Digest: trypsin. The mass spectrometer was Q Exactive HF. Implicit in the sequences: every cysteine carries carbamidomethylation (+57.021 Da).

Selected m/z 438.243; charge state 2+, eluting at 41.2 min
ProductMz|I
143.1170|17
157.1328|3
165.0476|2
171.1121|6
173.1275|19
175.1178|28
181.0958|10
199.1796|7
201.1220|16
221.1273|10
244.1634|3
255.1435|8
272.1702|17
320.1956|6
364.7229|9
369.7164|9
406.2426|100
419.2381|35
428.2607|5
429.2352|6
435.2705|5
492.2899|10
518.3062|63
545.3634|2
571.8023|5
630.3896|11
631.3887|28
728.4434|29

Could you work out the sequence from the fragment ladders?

Since the precursor at m/z 438.243 has charge 2+, its neutral mass is 874.471 Da.

y series from the C-terminal end, starting value H2O + H+ (19.018):
y1 175.1178: +156.1000 = R
y2 272.1702: +97.0524 = P
y3 419.2381: +147.0679 = F
y4 518.3062: +99.0681 = V
y5 631.3887: +113.0825 = L/I
y6 728.4434: +97.0547 = P
Beyond the last y ion, up to the whole peptide (MH+): 147.04 = M(+15.99)

The peptide comes out as M[+15.9949]PLVFPR, calculated mass 874.473 Da. These steps cannot tell L from I.

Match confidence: 99%
Peak annotations: 175.1178: y1, 272.1702: y2, 419.2381: y3, 518.3062: y4, 631.3887: y5, 728.4434: y6, 364.7229: y6^2, 255.1435: y2-NH3, 181.0958: b2-CH4SO, 406.2426: prec-CH4SO^2, 429.2352: prec-H2O^2